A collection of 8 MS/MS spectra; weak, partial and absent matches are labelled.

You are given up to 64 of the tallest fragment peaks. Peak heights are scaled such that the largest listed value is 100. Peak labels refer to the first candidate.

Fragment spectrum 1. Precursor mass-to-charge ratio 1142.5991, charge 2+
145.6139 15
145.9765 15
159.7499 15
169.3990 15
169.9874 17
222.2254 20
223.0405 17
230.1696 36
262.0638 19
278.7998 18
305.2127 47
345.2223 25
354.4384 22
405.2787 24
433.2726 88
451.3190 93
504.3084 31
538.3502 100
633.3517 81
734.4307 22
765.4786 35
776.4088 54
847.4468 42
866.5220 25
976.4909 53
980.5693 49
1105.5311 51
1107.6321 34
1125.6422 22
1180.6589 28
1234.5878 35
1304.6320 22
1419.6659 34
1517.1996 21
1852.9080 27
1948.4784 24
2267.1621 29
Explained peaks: 305.21 whole tag, 405.28 a1, 433.27 b1, 451.32 y1, 504.31 b2, 538.35 y2, 633.35 b3, 765.48 y4, 776.41 b4, 847.45 b5, 866.52 y5, 976.49 b6, 980.57 y6, 1105.53 b7, 1304.63 b9
Putative IDs:
1. [TMTpro]-QAEE[Methyl]AEEQANTNLSK[TMTpro], 90%
Modified residues: a TMTpro tag on the N-terminus, methylation on E4 and a TMTpro tag on K15; Residues the ladder does not order: Q8-A9, N12-L13

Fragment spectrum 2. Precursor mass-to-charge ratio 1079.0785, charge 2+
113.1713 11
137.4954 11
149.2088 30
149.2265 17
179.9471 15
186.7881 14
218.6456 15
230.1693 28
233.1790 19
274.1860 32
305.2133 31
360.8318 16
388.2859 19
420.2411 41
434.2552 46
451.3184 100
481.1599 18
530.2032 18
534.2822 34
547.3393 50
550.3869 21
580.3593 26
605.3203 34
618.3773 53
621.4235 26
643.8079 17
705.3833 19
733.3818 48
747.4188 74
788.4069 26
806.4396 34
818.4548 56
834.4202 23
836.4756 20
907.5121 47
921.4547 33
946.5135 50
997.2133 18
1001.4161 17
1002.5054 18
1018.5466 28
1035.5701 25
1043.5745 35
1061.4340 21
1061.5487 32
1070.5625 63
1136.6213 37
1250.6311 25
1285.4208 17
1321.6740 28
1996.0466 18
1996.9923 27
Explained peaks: 305.21 whole tag, 420.24 b1, 451.32 y1, 534.28 b2, 580.36 y2, 605.32 b3, 705.38 a4, 733.38 b4, 834.42 b5, 836.48 y4, 907.51 y5, 921.45 b6, 1002.51 b7-H2O, 1018.55 y6-NH3, 1035.57 y6, 1136.62 y7
Putative IDs:
1. [TMTpro]-DNAQTSVTQAQQEK[TMTpro] at M+1, 99%
Modified residues: a TMTpro tag on the N-terminus and a TMTpro tag on K14; Residues the ladder does not order: none

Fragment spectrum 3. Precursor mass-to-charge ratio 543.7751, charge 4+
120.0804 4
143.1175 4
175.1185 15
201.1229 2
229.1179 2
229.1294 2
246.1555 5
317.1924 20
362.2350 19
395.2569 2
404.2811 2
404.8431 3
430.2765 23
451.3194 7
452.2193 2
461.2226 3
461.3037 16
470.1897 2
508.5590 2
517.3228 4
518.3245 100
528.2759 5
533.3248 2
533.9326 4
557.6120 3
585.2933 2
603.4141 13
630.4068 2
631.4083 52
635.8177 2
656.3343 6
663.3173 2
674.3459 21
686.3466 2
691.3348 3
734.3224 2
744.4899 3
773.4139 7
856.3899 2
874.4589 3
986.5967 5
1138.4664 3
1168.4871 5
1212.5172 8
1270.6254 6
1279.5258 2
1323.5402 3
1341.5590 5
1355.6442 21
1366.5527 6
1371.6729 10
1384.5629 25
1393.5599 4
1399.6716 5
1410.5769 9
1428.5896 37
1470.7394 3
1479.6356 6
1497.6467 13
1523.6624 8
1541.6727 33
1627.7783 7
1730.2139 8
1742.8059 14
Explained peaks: 175.12 y1, 201.12 internal-IS, 229.12 internal-VE, 229.13 y2-NH3, 246.16 y2, 317.19 y3, 362.24 b1, 430.28 y4, 461.30 b2, 518.32 b3, 528.28 y5-NH3, 603.41 a4, 631.41 b4, 656.33 y6-H2O, 674.35 y6, 744.49 b5, 773.41 y7, 856.39 y16^2, 874.46 y8, 1323.54 y12-H2O, 1341.56 y12, 1371.67 a11, 1399.67 b11, 1410.58 y13-H2O, 1428.59 y13, 1523.66 y14-H2O, 1541.67 y14, 1627.78 b13, 1742.81 b14
Putative IDs:
1. [TMTpro]-GVGIISEGNETVEDIAAR, carrying a calcium ion in place of two protons (+37.947 Da) at an undetermined site, 90%

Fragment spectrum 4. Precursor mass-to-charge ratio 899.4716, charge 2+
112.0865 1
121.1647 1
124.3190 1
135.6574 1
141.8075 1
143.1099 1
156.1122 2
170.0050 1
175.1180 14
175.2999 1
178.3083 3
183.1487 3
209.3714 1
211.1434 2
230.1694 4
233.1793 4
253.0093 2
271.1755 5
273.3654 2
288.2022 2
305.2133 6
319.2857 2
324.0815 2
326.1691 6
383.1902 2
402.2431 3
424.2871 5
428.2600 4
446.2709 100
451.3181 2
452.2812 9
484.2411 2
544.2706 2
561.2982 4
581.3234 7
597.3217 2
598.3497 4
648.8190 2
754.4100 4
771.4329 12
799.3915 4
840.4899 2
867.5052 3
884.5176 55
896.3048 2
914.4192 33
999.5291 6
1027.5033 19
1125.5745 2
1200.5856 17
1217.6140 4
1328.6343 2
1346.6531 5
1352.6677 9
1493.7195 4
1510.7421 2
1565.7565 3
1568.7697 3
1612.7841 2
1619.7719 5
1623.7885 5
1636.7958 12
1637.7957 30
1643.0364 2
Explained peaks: 112.09 Imm-R-NH3, 175.12 y1, 183.15 internal-LP-CO, 211.14 internal-LP, 271.18 y2-NH3, 288.20 y2, 305.21 whole tag, 326.17 internal-DLP, 383.19 internal-PLDG, 424.29 a1, 428.26 y4-H2O, 446.27 y4, 452.28 b1, 484.24 internal-PLDGT, 544.27 y5-NH3, 561.30 y5, 581.32 b2, 597.32 internal-PLDGTL, 754.41 y7-NH3, 771.43 y7, 799.39 b3, 884.52 y8, 914.42 b4, 1027.50 b5, 1200.59 y10-NH3, 1217.61 y10, 1328.63 y11-H2O, 1346.65 y11, 1352.67 b8, 1510.74 b10
Putative IDs:
1. [TMTpro]-FEW[Dioxidation]DLPLDGTLR, 90%
Modified residues: a TMTpro tag on the N-terminus and dioxidation on W3; Residues the ladder does not order: P6-L7, G9-T10

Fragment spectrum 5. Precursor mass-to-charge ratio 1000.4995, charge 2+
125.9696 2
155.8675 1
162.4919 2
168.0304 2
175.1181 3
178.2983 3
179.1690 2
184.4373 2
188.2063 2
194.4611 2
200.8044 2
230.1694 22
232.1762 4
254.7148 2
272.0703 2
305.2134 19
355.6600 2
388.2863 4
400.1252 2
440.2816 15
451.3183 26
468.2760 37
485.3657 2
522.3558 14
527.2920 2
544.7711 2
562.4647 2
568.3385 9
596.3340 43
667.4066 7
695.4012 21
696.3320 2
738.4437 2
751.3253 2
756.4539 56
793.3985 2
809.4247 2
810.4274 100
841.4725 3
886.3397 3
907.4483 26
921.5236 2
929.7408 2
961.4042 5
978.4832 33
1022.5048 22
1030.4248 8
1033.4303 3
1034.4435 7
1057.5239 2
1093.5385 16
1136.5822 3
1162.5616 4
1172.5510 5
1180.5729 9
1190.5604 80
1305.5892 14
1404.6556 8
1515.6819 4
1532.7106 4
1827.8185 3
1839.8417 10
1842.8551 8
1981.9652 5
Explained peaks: 305.21 whole tag, 440.28 a1, 451.32 y1, 468.28 b1, 522.36 y2, 568.34 a2, 596.33 b2, 667.41 a3, 695.40 b3, 738.44 y4-H2O, 756.45 y4, 793.40 b4-NH3, 810.43 b4, 907.45 y5, 978.48 y6, 1022.50 b6, 1093.54 b7, 1172.55 y8-H2O, 1190.56 y8, 1305.59 y9, 1404.66 y10, 1515.68 y11-NH3, 1532.71 y11
Putative IDs:
1. [+304.2071]-YQVDPDAC[+47.9847]FSAK[+304.2071], 40%

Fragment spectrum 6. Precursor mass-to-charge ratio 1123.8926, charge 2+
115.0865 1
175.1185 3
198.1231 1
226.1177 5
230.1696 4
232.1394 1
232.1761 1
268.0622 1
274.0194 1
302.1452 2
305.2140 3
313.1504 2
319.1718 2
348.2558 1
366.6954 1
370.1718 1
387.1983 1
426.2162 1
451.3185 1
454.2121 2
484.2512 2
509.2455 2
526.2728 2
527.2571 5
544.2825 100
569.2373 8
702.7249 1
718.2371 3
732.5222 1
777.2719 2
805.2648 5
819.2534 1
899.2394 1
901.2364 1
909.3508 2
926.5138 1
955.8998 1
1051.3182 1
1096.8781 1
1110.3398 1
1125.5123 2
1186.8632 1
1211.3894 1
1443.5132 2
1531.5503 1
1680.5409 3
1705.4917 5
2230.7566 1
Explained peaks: 175.12 y1, 198.12 internal-PQ-CO, 226.12 internal-PQ, 232.14 y2, 302.15 y3-NH3, 305.21 whole tag, 313.15 internal-PQS, 319.17 y3, 370.17 internal-PQSG, 426.22 a1, 454.21 b1, 526.27 y5-H2O, 527.26 y5-NH3, 544.28 y5, 569.24 b2, 718.24 b3, 777.27 a4, 805.26 b4, 909.35 y8, 1051.32 b6
Putative IDs:
1. [+304.2071]-C[+45.9877]DC[+45.9877]SPC[+45.9877]GTETC[+45.9877]DPQSGR, 90%

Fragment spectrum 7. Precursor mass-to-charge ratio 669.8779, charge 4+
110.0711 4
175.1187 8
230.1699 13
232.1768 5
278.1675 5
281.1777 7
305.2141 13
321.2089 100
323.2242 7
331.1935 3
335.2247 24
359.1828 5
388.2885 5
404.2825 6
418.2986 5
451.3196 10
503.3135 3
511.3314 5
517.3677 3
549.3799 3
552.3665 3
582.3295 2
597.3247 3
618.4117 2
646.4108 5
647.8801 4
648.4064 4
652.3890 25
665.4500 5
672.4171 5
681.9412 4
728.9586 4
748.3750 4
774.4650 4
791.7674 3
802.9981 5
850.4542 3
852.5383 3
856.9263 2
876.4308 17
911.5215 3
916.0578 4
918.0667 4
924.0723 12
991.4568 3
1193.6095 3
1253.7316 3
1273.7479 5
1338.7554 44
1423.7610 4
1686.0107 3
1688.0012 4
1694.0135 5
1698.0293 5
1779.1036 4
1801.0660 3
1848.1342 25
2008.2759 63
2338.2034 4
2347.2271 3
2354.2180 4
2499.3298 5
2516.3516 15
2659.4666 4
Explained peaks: 175.12 y1, 305.21 whole tag, 359.18 y2-H2O, 418.30 b1, 748.38 y6, 856.93 y12^2, 876.43 y7, 991.46 y8, 1253.73 b6, 1423.76 y9, 1801.07 b8
Putative IDs:
1. [TMTpro]-LK[TMTpro]NSSDK[TMTpro]DQSLGNW[Oxidation]R, 40%

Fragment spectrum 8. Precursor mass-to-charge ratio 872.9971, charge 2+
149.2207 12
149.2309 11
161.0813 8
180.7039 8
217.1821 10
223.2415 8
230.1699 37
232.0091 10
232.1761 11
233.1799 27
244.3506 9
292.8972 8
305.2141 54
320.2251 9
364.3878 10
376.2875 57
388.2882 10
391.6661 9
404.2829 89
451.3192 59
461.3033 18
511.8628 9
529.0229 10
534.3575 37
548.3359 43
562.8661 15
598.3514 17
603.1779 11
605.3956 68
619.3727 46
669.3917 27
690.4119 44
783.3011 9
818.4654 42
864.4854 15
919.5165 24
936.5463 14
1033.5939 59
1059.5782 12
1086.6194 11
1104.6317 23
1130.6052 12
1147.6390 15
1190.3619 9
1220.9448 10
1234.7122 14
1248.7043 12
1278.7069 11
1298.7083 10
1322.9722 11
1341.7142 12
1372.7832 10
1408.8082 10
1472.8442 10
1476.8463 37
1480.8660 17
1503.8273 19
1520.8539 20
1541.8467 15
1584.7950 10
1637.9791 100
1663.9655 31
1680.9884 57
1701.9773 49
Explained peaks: 305.21 whole tag, 376.29 a1, 404.28 b1, 451.32 y1, 461.30 b2, 534.36 y2-CH4SO, 548.34 b3, 598.35 y2, 605.40 y3-CH4SO, 619.37 b4, 669.39 y3, 690.41 b5, 864.49 precursor-NH3^2, 1059.58 b8-NH3, 1130.61 b9-NH3, 1147.64 b9, 1341.71 y10
Putative IDs:
1. [TMTpro]-VGSAAQ[Deamidated]TRAM[Oxidation]K[TMTpro], 90%
Modified residues: a TMTpro tag on the N-terminus, deamidation on Q6, oxidation on M10 and a TMTpro tag on K11; Residues the ladder does not order: Q6-R8

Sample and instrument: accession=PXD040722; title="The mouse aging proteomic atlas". Source organism: Mus musculus. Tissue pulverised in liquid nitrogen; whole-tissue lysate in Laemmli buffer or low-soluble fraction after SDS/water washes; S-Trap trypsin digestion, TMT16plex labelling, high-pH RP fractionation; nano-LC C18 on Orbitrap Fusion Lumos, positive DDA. enzyme=trypsin. Acquisition instrument: Orbitrap Fusion Lumos.